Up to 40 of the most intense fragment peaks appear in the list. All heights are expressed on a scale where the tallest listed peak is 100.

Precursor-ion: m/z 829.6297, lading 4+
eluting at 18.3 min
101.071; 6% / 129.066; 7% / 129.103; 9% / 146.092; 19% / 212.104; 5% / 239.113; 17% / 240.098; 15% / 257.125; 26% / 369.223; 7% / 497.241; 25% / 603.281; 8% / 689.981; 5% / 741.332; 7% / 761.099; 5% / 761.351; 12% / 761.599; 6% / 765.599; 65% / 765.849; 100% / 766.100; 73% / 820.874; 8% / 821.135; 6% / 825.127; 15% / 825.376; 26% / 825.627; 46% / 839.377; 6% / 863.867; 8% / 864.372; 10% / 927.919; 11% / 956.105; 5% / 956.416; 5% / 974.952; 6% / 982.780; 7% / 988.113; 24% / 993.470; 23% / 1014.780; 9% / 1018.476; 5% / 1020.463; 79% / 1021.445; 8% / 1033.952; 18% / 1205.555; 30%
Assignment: QQPPNSFSQQHSETQGAEKPDPESSHSPPR with an M+1 precursor
Confidence: 25%
Other contenders: QQPPN[Deamidated]SFSQQHSETQGAEKPDPESSHSPPR (15%); QQPPNSFSQQ[Deamidated]HSETQGAEKPDPESSHSPPR (10%); QQPPNSFSQ[Deamidated]QHSETQGAEKPDPESSHSPPR (10%)
Neutral mass: 3314.490 Da (M+1 peak)
Annotated peaks (first sequence):
- a1, 101.071
- b2-H2O, 239.113
- b2-NH3, 240.098
- b2, 257.125
- y3, 369.223
- y9++, 497.241
- y11++, 603.281
- precursor-NH3++++, 825.127
- precursor-NH3++++ 13C, 825.376
- precursor-NH3++++ 13C2, 825.627
- y23+++, 839.377
- y18++, 974.952
- b27+++, 982.780
- y9, 993.470
- y19++, 1018.476
- y11, 1205.555

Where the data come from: Taxonomy: Homo sapiens. Peptides were generated by digestion with trypsin. The method of fragmentation was HCD.